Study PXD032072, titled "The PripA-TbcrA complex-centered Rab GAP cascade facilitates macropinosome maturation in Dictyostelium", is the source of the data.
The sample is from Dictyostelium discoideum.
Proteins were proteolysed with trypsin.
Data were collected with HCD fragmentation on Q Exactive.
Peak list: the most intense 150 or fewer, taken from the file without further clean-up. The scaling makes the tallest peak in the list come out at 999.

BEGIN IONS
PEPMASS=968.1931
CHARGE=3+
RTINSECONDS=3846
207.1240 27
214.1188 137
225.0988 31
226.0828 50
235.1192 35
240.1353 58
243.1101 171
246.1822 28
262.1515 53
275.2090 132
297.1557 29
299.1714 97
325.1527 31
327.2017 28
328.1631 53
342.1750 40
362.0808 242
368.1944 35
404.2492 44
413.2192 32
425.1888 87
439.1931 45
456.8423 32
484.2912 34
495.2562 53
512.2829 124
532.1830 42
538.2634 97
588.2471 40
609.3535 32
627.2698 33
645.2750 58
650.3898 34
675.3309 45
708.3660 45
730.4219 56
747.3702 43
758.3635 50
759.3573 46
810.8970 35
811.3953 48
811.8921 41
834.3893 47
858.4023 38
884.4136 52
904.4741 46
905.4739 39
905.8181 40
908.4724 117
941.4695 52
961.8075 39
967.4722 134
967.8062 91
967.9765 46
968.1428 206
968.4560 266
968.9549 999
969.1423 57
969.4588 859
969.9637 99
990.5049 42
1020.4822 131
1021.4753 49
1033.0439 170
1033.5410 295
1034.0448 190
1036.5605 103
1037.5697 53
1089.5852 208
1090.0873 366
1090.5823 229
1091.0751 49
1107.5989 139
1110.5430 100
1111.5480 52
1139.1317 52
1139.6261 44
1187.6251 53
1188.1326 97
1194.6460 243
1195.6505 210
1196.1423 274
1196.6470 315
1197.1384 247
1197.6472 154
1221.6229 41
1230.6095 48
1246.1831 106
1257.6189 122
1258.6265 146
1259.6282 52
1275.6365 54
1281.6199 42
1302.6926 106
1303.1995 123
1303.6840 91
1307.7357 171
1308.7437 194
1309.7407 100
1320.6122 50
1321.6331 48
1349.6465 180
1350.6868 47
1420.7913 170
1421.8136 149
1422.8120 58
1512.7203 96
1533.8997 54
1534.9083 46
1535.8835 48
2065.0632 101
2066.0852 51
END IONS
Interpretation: GIQNVNVLSEDEALLLSAKEEFVEKK, near certain
Mods: none
Mass error: +8.2 ppm
Intensity explained: 37%
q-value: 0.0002
From protein: Major vault protein beta (mvpB, P54659)
Protein's organism: Dictyostelium discoideum
Observed mass: 2901.557 Da
Peak assignments:
275.2090  y2
404.2492  y3
650.3898  y5
908.4724  y7
1036.5605  y8
1107.5989  y9
1194.6460  y10
1307.7357  y11
1420.7913  y12
1533.8997  y13
2065.0632  y18
1033.0439  y18++
1089.5852  y19++
1139.1317  y20++
1302.6926  y23++
299.1714  b3
413.2192  b4
512.2829  b5
1187.6251  y21-NH3++
495.2562  b5-NH3
708.3660  b7-NH3
1281.6199  b12-NH3
484.2912  a5
327.2017  internal NVL
328.1631  internal NVN
342.1750  internal QNV
1033.5410  y18++ iso1
1034.0448  y18++ iso2
1037.5697  y8 iso1
1090.0873  y19++ iso1
1090.5823  y19++ iso2
1091.0751  y19++ iso3
1139.6261  y20++ iso1
1188.1326  y21-NH3++ iso1
1195.6505  y10 iso1
1303.1995  y23++ iso1
1308.7437  y11 iso1
1309.7407  y11 iso2
1534.9083  y13 iso1